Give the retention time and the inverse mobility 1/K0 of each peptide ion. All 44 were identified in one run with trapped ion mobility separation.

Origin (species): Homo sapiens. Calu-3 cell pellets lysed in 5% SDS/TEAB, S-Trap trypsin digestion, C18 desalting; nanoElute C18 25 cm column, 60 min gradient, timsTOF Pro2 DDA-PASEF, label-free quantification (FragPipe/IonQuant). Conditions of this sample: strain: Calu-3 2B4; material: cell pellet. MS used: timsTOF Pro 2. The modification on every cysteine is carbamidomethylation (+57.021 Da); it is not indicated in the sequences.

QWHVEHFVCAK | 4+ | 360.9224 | 21.9 min | 0.721
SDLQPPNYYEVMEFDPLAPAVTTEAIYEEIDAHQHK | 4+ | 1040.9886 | 54.1 min | 0.988
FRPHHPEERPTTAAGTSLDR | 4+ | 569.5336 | 13.7 min | 0.870
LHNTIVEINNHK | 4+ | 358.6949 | 14.8 min | 0.720
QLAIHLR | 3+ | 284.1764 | 20.7 min | 0.680
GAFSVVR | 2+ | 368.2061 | 20.2 min | 0.735
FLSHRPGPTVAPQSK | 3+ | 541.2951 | 15.2 min | 0.814
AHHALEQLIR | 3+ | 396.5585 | 17.2 min | 0.729
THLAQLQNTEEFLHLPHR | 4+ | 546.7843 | 34.9 min | 0.830
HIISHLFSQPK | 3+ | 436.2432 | 21.8 min | 0.825
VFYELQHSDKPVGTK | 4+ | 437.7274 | 21.5 min | 0.782
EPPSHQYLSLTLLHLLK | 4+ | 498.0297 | 45.2 min | 0.835
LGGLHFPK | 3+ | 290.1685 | 24.4 min | 0.697
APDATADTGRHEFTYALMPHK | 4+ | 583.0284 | 28.0 min | 0.861
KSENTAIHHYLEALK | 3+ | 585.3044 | 23.7 min | 0.916
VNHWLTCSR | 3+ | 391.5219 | 15.7 min | 0.726
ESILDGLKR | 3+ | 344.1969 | 28.1 min | 0.714
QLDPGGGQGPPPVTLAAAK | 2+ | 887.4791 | 33.6 min | 1.102
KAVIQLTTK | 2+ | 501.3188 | 15.9 min | 0.835
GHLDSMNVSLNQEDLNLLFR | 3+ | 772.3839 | 47.5 min | 0.933
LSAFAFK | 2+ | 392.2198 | 31.0 min | 0.727
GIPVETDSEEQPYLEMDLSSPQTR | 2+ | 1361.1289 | 43.4 min | 1.339
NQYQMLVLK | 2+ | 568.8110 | 34.0 min | 0.947
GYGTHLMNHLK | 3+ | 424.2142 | 15.9 min | 0.753
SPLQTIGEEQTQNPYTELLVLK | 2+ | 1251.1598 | 49.6 min | 1.333
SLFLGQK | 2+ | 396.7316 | 24.8 min | 0.759
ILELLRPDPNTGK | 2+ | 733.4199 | 33.3 min | 1.036
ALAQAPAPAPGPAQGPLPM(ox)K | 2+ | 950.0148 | 30.2 min | 1.145
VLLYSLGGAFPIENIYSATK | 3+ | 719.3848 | 52.6 min | 0.921
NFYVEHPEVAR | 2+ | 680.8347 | 23.2 min | 0.971
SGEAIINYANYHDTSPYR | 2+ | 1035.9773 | 32.0 min | 1.211
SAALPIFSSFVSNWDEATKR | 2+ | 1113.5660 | 51.3 min | 1.299
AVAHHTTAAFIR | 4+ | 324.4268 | 12.0 min | 0.700
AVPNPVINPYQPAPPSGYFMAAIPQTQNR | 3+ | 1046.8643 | 48.5 min | 1.286
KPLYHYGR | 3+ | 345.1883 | 4.5 min | 0.703
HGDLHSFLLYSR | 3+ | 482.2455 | 31.1 min | 0.815
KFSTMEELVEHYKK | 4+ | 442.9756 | 28.0 min | 0.748
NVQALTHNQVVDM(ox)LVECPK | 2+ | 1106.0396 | 41.2 min | 1.197
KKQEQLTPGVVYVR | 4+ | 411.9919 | 21.0 min | 0.783
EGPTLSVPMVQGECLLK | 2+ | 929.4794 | 45.5 min | 1.153
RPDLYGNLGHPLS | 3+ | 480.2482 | 30.2 min | 0.812
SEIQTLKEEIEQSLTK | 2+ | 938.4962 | 43.5 min | 1.176
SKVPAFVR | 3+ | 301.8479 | 16.5 min | 0.687
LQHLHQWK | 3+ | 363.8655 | 9.9 min | 0.710